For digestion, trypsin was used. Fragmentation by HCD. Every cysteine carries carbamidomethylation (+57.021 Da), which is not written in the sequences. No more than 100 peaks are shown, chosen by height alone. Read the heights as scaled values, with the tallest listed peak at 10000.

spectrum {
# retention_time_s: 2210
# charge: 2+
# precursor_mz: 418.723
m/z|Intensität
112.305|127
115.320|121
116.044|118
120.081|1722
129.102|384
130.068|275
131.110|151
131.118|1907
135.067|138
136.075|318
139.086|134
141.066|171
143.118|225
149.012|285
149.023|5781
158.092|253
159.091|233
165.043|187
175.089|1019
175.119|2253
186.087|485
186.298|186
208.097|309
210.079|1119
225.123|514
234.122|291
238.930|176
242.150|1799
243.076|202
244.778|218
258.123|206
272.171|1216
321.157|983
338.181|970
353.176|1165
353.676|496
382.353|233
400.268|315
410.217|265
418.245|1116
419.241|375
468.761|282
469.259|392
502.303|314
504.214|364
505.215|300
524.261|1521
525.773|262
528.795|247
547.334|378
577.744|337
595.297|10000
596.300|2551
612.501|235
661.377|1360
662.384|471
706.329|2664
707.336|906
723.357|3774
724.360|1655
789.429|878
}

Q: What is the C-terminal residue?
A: Arginine (R).

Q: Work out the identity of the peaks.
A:
m/z 175.12: y(1) +R
m/z 338.18: y(2) +Y
m/z 524.26: y(3) +W
m/z 595.30: y(4) +A
m/z 723.36: y(5) +Q
m/z 242.15: b(2) +IQ
m/z 158.09: y(1)-NH3
m/z 321.16: y(2)-NH3
m/z 706.33: y(5)-NH3
m/z 225.12: b(2)-NH3
m/z 258.12: internal-AW
m/z 136.08: Y immonium
m/z 159.09: W immonium
m/z 596.30: y(4) iso1
m/z 707.34: y(5)-NH3 iso1
m/z 724.36: y(5) iso1

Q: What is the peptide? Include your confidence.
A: IQAWYR
Est. probability: 99%

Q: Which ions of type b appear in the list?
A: b2.